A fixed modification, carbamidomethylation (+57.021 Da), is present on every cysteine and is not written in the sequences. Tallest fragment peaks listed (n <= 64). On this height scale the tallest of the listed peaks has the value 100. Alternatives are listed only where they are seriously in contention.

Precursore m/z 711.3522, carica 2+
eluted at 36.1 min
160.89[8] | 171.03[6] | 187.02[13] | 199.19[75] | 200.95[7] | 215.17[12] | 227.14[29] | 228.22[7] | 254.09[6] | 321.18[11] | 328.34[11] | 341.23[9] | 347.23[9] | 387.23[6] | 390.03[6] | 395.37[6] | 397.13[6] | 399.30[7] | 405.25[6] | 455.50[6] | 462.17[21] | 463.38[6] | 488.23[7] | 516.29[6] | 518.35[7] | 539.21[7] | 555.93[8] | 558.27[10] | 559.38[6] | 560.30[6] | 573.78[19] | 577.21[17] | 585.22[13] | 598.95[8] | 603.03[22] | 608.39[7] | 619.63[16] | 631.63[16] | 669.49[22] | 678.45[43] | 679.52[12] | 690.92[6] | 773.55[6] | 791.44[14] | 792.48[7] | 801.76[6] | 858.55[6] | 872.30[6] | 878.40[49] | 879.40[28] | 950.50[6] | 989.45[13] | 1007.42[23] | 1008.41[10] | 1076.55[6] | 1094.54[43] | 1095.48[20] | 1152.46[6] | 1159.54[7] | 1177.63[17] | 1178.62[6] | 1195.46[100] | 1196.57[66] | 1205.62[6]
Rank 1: LITSESLTDDAEK - secure
PTMs: none; Chemical formula: C59H100N14O26; Precursor error: -2.4 ppm; Bond coverage: 9 of 12; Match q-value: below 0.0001
Peak assignments:
1195.46: y11+
199.19: a2+
1196.57: y11+ 13C
878.40: y8+
1094.54: y10+
678.45: y6+
227.14: b2+
879.40: y8+ 13C
1007.42: y9+
462.17: y4+
1095.48: y10+ 13C
577.21: y5+
791.44: y7+
989.45: y9-H2O+
679.52: y6+ 13C
328.34: b3+
1008.41: y9+ 13C
347.23: y3+
792.48: y7+ 13C
387.23: a4+
560.30: y5-NH3+
1076.55: y10-H2O+
516.29: a5+
397.13: b4-H2O+

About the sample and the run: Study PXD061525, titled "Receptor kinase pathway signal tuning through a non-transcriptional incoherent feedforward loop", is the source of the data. The sample was prepared from Arabidopsis thaliana. The digesting enzyme was trypsin. For these measurements the instrument was Orbitrap Fusion. Fragment tolerance: 0.5 m/z.